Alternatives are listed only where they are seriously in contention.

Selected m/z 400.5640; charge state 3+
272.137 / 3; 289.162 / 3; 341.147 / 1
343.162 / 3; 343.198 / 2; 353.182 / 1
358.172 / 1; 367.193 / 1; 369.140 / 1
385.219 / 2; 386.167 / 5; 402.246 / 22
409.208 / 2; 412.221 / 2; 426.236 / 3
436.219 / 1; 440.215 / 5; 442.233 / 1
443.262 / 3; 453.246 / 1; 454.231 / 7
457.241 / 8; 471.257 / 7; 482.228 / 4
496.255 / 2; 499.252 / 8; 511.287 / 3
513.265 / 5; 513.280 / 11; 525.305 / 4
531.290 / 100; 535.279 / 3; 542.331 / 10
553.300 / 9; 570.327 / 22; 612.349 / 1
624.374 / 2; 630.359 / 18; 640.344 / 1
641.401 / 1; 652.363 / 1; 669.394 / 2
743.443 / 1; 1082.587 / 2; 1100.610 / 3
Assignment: VKDNLVELNR (near certain)
Formula: C51H90N16O17 | Mass error: +2.7 ppm | Matched intensity: 80% | Bonds covered: 7 of 9 | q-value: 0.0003 | Protein match: Uncharacterized protein (A0A6M4B9T0) | Neutral mass: 1198.670 Da
Annotated peaks: 272.137 -> y2-NH3, 289.162 -> y2, 343.162 -> int DNL, 343.198 -> b3, 358.172 -> int KDN, 385.219 -> y3-NH3, 402.246 -> y3, 440.215 -> b4-NH3, 442.233 -> int DNLV, 457.241 -> b4, 471.257 -> int KDNL, 513.280 -> y4-H2O, 531.290 -> y4, 542.331 -> a5, 553.300 -> b5-NH3, 570.327 -> b5, 612.349 -> y5-H2O, 630.359 -> y5, 641.401 -> a6, 652.363 -> b6-NH3, 669.394 -> b6, 743.443 -> y6, 1082.587 -> y9-H2O, 1100.610 -> y9

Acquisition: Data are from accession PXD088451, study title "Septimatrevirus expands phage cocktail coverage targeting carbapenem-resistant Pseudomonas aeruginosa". Digestion was done with trypsin. Instrument for these spectra: timsTOF HT.